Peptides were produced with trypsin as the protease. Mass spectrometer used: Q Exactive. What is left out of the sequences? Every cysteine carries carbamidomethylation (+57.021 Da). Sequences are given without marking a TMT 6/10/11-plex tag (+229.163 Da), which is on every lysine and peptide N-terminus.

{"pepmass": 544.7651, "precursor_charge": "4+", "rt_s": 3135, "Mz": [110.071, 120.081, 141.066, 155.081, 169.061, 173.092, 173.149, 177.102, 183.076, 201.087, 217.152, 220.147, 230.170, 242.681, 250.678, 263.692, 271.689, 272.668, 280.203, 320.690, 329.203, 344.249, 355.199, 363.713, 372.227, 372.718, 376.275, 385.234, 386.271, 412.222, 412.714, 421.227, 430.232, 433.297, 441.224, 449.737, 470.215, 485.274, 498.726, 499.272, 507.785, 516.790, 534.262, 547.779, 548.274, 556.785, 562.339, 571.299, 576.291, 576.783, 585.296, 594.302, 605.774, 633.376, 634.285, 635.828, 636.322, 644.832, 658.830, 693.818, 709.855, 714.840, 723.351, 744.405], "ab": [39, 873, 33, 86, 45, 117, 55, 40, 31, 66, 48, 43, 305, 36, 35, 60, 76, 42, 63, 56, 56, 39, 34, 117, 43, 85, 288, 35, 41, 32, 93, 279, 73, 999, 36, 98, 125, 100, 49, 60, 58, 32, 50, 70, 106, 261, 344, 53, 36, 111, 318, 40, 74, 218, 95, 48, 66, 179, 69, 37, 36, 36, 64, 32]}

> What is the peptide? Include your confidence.
1) RRDS[Phospho]DGVDGFEAEGK: firm, 99%

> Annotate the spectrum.
imm(F): 120.08
int(EA-CO): 173.09
int(EA-H2O): 183.08
int(EA): 201.09
y2 2+: 217.15
whole tag: 230.17
b2 2+: 271.69
y3-H2O 2+: 272.67
b3-NH3 2+: 320.69
b3 2+: 329.20
b4-H3PO4 2+: 363.71
y1: 376.28
b1: 386.27
b5-H3PO4 2+: 421.23
y2: 433.30
b6-H3PO4 2+: 449.74
b5 2+: 470.22
b6 2+: 498.73
b7-H3PO4 2+: 499.27
b8-H3PO4 2+: 556.79
y3: 562.34
b9-H3PO4 2+: 585.30
b8 2+: 605.77
y4: 633.38
b9 2+: 634.29
b10-H3PO4 2+: 658.83
b11-H3PO4 2+: 723.35
y5-H2O: 744.41

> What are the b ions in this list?
b1, b2, b3, b5, b6, b8 and b9.

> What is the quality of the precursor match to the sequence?
Using the theoretical m/z of 544.7664, one obtains an error of -2.3 ppm.

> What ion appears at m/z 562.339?
m/z 562.339 is identified as y3, representing the last 3 residues (EGK), charge 1+.